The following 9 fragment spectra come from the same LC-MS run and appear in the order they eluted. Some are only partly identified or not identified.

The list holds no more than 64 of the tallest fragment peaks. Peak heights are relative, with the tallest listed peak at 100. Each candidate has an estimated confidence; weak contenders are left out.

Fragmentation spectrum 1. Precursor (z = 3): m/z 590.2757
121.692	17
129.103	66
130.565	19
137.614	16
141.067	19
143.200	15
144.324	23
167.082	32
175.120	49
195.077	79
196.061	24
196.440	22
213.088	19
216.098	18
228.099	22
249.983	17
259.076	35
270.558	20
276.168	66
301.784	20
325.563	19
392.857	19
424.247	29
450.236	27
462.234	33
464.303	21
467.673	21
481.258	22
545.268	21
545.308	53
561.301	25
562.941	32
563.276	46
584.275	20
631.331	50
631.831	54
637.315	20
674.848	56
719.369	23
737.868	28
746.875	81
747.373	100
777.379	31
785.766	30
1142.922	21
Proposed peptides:
* EM(+15.99)GSSGDKDTALETRR, probability 90%
Formula: C68H117N23O30S
Error: -0.3 ppm
From protein: Bifunctional purine biosynthesis protein ATIC (ATIC, A0A671X2J0)
Location: 166-181
Observed mass: 1767.805 Da
Order taken from the database: E1-M2, G3-S4, G6-D7, D9-R15
Labelled peaks:
ion	m/z
y1	175.120
b2-CH4SO	213.088
b2-H2O	259.076
y8^2	481.258
y9^2	545.308
prec-H2O^3	584.275
y11^2	631.331
y11^2 13C	631.831
y12^2	674.848
y14-H2O^2	737.868
y14^2	746.875
y14^2 13C	747.373

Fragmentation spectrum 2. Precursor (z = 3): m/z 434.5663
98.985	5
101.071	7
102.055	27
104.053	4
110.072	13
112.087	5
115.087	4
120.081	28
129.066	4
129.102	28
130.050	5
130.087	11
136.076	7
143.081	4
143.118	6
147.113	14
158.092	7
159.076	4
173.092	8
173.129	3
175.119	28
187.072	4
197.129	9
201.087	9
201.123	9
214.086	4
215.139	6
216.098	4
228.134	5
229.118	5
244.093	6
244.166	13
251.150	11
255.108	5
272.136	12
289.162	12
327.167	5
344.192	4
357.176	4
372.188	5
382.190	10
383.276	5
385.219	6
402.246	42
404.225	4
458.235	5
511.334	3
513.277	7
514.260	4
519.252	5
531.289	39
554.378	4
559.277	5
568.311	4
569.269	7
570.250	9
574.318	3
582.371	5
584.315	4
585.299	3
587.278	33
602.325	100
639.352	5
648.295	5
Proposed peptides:
* NTKNEIAELNR, probability 99%
Formula: C53H92N18O20
Error: +2.7 ppm
From protein: Keratin 5 (LOC115584555, A0A671UA90)
Location: 369-379
Observed mass: 1300.677 Da
Order taken from the database: N1-T2
Labelled peaks:
ion	m/z
immonium E	102.055
immonium R-NH3	112.087
y1-NH3	158.092
int(AE-CO)	173.092
y1	175.119
int(AE)	201.087
b2	216.098
int(LN)	228.134
int(NE)	244.093
y2-NH3	272.136
y2	289.162
b3-NH3	327.167
b3	344.192
int(NEI)	357.176
int(KNE)	372.188
y3-NH3	385.219
y3	402.246
b4	458.235
y4-H2O	513.277
y4-NH3	514.260
y4	531.289
b5-H2O	569.269
b5-NH3	570.250
y5-H2O	584.315
y5-NH3	585.299
b5	587.278
y5	602.325

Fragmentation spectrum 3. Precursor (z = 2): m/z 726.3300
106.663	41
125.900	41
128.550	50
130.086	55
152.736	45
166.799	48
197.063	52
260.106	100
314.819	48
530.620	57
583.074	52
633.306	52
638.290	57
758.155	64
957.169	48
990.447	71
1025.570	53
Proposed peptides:
* VC(+57.02)TTWGNYHWK, probability 90%
Formula: C67H90N18O17S
Error: +0.2 ppm
From protein: VWFD domain-containing protein (A0A671UB16)
Location: 34-44
Observed mass: 1450.645 Da
Order taken from the database: V1-C2, W5-N7, Y8-K11
Labelled peaks:
ion	m/z
y1-NH3	130.086
b2	260.106
y4	633.306
y7	990.447

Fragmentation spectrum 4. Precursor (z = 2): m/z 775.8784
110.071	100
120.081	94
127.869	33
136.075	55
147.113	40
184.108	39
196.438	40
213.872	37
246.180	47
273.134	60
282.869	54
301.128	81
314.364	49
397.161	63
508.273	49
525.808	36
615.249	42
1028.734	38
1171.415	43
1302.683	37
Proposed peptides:
* HYNAELESVDFVK, probability 90%
Formula: C70H103N17O23
Error: +0.6 ppm
From protein: Serpin B6 (LOC115569725, A0A671Z396)
Location: 156-168
Observed mass: 1549.742 Da
Order taken from the database: H1-Y2, N3-E5, L6-V9, D10-F11
Labelled peaks:
ion	m/z
immonium H	110.071
immonium F	120.081
immonium Y	136.075
y1	147.113
y2	246.180
a2	273.134
b2	301.128
b3-H2O	397.161
y4	508.273
b5	615.249

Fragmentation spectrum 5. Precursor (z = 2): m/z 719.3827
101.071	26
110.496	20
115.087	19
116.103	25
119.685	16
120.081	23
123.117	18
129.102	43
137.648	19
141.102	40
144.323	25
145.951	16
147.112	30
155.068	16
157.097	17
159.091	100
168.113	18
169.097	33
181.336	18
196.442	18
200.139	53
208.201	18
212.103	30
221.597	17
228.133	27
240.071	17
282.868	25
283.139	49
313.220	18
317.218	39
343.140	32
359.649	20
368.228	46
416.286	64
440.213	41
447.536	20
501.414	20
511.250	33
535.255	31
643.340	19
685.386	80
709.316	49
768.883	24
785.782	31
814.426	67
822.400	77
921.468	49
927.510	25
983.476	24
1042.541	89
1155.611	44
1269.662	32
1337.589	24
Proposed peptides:
* APNIDIEGPDVGIK, probability 99%
Formula: C63H104N16O22
Error: -0.2 ppm
From protein: AHNAK nucleoprotein (AHNAK, A0A671VWS5)
Location: 5905-5918
Observed mass: 1436.751 Da
Order taken from the database: A1-P2, G8-D10, G12-I13
Labelled peaks:
ion	m/z
y1-H2O	129.102
a2	141.102
y1	147.112
b2	169.097
b3	283.139
y3	317.218
y4	416.286
int(PNID)	440.213
b5	511.250
y7	685.386
y8	814.426
y9	927.510
y10	1042.541
y12	1269.662

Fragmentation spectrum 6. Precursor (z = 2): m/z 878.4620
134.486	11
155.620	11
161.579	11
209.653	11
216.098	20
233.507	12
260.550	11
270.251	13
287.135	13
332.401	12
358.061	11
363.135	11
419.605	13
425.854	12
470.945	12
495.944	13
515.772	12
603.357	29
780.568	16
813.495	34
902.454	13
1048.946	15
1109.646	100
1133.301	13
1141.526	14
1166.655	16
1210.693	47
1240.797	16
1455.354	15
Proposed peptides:
* TNAC(+57.02)VTPAQPIPAFIR, probability 90%
Formula: C78H126N22O22S
Error: -2.5 ppm
From protein: Arsenite methyltransferase (AS3MT, A0A671TWS0)
Location: 72-87
Observed mass: 1754.909 Da
Order taken from the database: T1-N2, C4-V5, P7-Q9, P10-I11, P12-R16
Labelled peaks:
ion	m/z
b2	216.098
b3	287.135
y5	603.357
y7	813.495
y10	1109.646
y11	1210.693

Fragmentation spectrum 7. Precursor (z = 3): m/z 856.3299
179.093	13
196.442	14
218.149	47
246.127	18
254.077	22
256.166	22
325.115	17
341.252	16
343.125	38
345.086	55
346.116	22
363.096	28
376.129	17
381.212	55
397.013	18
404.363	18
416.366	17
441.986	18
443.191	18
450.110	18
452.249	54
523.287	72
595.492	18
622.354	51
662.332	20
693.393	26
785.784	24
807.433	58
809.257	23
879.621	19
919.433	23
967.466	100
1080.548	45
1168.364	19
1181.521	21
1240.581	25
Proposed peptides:
* DSC(+57.02)AC(+57.02)NTGGDC(+57.02)EC(+57.02)LC(+57.02)NAVAAYAK, probability 99%
Formula: C98H155N31O40S5
Error: +1.1 ppm
Observed mass: 2565.968 Da
Order taken from the database: D1-C3, A4-T7, G8-E12, A22-K23
Labelled peaks:
ion	m/z
y2	218.149
b3-H2O	345.086
int(AC(+57.02)N)	346.116
b3	363.096
int(C(+57.02)NT)	376.129
y3	381.212
int(C(+57.02)EC(+57.02))	450.110
y4	452.249
y5	523.287
y6	622.354
y7	693.393
y8	807.433
b7	809.257
y9	967.466
y10	1080.548
y11	1240.581

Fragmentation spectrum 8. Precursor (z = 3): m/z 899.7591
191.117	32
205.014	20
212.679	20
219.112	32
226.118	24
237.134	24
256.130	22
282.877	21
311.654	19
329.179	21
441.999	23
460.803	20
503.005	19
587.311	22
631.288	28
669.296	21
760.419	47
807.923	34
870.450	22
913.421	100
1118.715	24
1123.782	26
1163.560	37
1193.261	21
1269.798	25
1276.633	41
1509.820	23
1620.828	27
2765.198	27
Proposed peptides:
* AFVQM(+15.99)C(+57.02)ESNPQILHLPEMSFFR, probability 60%
Observed mass: 2696.255 Da
Labelled peaks:
ion	m/z
a2	191.117
b2	219.112
y13^2	807.923
y7	913.421
y9	1163.560
y10	1276.633

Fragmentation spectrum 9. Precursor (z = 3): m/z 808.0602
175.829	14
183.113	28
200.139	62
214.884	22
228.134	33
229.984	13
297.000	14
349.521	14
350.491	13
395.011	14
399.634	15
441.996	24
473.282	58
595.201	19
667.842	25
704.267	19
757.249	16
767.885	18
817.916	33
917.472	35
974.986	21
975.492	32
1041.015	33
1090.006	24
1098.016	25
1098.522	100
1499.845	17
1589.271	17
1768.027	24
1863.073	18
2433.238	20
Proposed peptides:
* NLDMDSIVAEVRAQYEDIANR, probability 90%
Formula: C101H164N30O37S
Error: -0.3 ppm
Observed mass: 2421.159 Da
Order taken from the database: N1-L2, D3-M4, S6-V8, A9-E10, V11-D17, I18-R21
Labelled peaks:
ion	m/z
a2	200.139
b2	228.134
y4	473.282
y11^2	667.842
y13^2	767.885
y16^2	917.472
y17^2	974.986
y17^2 13C	975.492
y19^2	1098.016

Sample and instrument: The analysed material came from Sparus aurata. Sample conditions: material: skin mucus; treatment: hypoxia. The sample was digested using trypsin. Measured on Q Exactive.